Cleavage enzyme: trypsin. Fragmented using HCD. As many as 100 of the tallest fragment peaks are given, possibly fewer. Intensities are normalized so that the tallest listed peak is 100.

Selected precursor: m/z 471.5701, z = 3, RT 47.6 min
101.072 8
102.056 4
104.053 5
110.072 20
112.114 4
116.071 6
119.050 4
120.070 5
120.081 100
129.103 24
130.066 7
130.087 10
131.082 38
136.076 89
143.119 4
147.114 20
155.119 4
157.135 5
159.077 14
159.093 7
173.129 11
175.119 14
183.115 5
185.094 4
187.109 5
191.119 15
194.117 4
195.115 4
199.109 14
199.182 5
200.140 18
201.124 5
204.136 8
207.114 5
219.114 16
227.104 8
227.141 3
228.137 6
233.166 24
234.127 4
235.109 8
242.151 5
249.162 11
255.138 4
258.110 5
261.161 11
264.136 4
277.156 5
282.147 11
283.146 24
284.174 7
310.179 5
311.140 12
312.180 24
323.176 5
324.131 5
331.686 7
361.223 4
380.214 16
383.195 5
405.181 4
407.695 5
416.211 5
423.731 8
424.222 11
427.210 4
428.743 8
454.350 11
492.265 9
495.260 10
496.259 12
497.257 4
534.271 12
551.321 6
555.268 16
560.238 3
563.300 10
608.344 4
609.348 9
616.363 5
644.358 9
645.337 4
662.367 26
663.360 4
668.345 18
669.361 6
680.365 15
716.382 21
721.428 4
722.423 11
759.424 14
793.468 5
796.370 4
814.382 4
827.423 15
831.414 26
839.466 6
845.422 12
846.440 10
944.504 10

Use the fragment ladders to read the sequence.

Precursor at m/z 471.5701 and 3+, hence neutral mass 1411.688 Da.

y ladder (C-terminus first), start = water + proton (19.018):
y1 175.119: +156.101 = R
y2 312.180: +137.061 = H
y3 427.210: +115.030 = D
y4 555.268: +128.058 = Q
y5 668.345: +113.077 = L/I
y6 831.414: +163.069 = Y
y7 944.504: +113.090 = L/I
Last y ion to MH+: 468.19 = residues not identified by this step

Reading, N- to C-terminus: [468.19]LYLQDHR (unresolved stretches are given as masses). I and L are not distinguished.

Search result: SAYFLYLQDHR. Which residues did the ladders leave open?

468.19 Da is SAYF, whose residues add up to 468.201.
The whole peptide comes to 1411.688 Da, against 1411.688 measured.

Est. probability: 99%
Fragment ions:
101.072 Imm-Q
110.072 Imm-H
120.081 Imm-F
131.082 a2
136.076 Imm-Y
159.077 b2
175.119 y1
312.180 y2
407.695 y6-NH3++
416.211 y6++
424.222 int(YFL)
427.210 y3
495.260 int(AYFL)
555.268 y4
668.345 y5
814.382 y6-NH3
831.414 y6
944.504 y7